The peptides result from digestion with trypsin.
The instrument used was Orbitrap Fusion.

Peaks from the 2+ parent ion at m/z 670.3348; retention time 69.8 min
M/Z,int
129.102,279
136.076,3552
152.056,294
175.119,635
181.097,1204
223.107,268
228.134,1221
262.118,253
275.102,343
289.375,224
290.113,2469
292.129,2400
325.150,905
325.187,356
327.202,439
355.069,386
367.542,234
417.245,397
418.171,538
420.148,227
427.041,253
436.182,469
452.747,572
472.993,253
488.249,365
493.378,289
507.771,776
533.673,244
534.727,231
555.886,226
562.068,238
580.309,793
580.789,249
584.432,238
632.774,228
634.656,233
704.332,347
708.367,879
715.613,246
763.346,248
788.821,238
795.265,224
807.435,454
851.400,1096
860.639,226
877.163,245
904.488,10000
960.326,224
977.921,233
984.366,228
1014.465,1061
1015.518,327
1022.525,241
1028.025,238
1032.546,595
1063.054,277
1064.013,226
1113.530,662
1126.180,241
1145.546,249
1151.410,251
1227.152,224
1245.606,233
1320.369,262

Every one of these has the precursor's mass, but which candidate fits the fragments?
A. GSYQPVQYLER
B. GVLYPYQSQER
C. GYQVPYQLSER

A fits best. Matched fragment ions of the b and y series: 9 for A, 1 for B and 1 for C.

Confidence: secure
Fragment ions: y7 = 904.488 | Imm-Y = 136.076 | b3-H2O = 290.113 | YQ internal = 292.129 | VQ internal = 228.134 | y5 = 708.367 | y4 = 580.309 | y8-H2O 2+ = 507.771 | y1 = 175.119 | y8 = 1032.546 | y7 2+ = 452.747 | b4-H2O = 418.171 | b4 = 436.182 | y6 = 807.435 | y3 = 417.245 | YQPV internal = 488.249 | QPV internal = 325.187 | y8-NH3 = 1015.518